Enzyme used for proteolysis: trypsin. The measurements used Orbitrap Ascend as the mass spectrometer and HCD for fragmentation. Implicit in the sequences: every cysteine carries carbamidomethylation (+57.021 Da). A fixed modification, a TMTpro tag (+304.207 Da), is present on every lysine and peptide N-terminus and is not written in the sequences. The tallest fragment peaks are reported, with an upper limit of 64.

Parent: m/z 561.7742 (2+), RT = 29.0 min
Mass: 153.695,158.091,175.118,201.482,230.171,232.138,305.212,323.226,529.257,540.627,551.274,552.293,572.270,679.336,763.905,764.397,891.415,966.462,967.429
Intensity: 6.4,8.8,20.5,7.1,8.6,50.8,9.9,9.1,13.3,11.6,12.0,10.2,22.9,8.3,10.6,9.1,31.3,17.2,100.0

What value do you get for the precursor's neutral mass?
1121.534 Da, calculated as (m/z − 1.00728) × 2.

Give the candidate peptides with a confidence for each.
MDGAPDGR
Estimated confidence: 98%
Runners-up: none close

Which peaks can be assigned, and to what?
158.091 (y1-17), 175.118 (y1), 232.138 (y2), 305.212 (intact tag), 551.274 (b2), 572.270 (y6), 679.336 (b4), 891.415 (b6)

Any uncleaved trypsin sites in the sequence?
No.

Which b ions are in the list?
b2, b4 and b6.

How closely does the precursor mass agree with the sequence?
Calculated m/z: 561.7803; error: -10.8 ppm.

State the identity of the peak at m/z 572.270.
m/z 572.270, ion y6, the last 6 residues (GAPDGR), charge 1+.